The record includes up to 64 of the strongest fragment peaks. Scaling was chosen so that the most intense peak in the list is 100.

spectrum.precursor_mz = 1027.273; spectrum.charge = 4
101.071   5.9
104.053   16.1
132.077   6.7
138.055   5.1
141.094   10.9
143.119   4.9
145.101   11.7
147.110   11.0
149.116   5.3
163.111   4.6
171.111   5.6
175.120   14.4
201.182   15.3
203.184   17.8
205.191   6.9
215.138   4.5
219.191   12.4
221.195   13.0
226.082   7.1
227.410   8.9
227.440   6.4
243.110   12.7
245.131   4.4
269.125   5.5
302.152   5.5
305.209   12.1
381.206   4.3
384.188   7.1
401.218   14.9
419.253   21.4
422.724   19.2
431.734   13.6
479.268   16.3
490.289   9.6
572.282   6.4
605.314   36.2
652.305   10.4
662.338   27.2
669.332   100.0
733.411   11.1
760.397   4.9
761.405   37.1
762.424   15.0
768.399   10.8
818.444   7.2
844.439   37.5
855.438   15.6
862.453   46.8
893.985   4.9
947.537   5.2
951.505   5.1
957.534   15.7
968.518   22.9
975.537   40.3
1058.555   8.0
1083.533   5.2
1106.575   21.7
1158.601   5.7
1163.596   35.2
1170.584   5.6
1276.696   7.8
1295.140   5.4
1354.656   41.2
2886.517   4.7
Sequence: (+304.21)-NADGVTLMGINQTGDQASQNK(+304.21)PSSDLSVPGNPER
Confidence: 99%
Matched intensity: 73% | Backbone bonds with an ion: 22 of 33 | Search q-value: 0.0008 | Measured neutral mass: 4105.063 Da | Residues the ladder does not order: N11-A17, S18-N20, P22-S23, G30-N31, P32-E33
Peaks accounted for: imm(Q) = 101.071 | imm(M) = 104.053 | GI-CO internal = 143.119 | GI internal = 171.111 | y1 = 175.120 | TL internal = 215.138 | NQ internal = 243.110 | LM internal = 245.131 | PGN internal = 269.125 | LMG internal = 302.152 | y3-NH3 = 384.188 | y3 = 401.218 | b1 = 419.253 | b2 = 490.289 | y5 = 572.282 | b3 = 605.314 | y6-NH3 = 652.305 | b4 = 662.338 | y6 = 669.332 | a5 = 733.411 | b5 = 761.405 | y7 = 768.399 | b6-H2O = 844.439 | y8 = 855.438 | b6 = 862.453 | y14++ = 893.985 | y9-NH3 = 951.505 | b7-H2O = 957.534 | y9 = 968.518 | b7 = 975.537 | y17++ = 1058.555 | y10 = 1083.533 | b8 = 1106.575 | b9 = 1163.596 | y11 = 1170.584 | b10 = 1276.696 | y13 = 1354.656

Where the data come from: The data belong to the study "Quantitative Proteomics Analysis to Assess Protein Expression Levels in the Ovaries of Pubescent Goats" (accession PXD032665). Sample organism: Capra hircus. Sample conditions: strain: Anhui white goat; material: ovary; itraq mix: prepubertal and pubertal ovaries. Protease: trypsin. The peptides were measured on Q Exactive HF.